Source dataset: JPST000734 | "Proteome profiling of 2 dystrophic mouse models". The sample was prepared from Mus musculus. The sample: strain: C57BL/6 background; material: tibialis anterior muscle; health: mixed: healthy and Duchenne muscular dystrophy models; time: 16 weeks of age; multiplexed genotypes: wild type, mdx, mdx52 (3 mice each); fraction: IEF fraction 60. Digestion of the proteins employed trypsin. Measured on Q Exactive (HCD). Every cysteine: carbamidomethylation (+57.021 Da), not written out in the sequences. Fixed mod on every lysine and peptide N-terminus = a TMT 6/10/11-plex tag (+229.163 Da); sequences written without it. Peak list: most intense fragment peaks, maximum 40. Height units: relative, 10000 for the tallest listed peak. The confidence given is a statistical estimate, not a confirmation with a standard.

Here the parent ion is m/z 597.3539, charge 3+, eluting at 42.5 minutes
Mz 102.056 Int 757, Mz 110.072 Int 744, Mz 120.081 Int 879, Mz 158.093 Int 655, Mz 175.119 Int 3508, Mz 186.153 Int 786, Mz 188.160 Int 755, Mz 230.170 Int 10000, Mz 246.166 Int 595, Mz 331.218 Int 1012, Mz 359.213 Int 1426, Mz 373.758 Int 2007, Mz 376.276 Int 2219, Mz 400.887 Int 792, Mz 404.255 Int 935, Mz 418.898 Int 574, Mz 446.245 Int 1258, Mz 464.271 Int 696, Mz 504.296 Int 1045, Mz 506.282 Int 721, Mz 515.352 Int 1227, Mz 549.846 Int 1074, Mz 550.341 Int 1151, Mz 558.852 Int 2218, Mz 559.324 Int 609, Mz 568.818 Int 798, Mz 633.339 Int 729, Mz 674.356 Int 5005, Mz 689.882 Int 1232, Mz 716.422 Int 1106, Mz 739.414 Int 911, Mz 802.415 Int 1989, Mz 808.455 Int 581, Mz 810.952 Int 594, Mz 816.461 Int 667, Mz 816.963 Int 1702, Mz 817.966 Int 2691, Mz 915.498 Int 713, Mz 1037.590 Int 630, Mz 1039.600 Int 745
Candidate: ESLDQLETLKR (very high, 99%)
Modified residues: only the fixed ones
Precursor mass error: +2.7 ppm
Share of listed intensity explained: 62%
Bond coverage: 8 of 10
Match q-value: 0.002
Observed mass: 1789.040 Da
Order taken from the database: T8-K10
Fragment ions:
ion	m/z
y1 +R	175.119
y4++ +TLK	373.758
y7++ +QLE	558.852
y10++ +SLD	716.422
b1 +E	359.213
b2 +S	446.245
b3 +L	559.324
b4 +D	674.356
b5 +Q	802.415
b6 +L	915.498
y1-NH3	158.093
y2-NH3	515.352
y7-H2O++	549.846
y7-NH3++	550.341
a1	331.218
immonium E	102.056
tag ion	230.170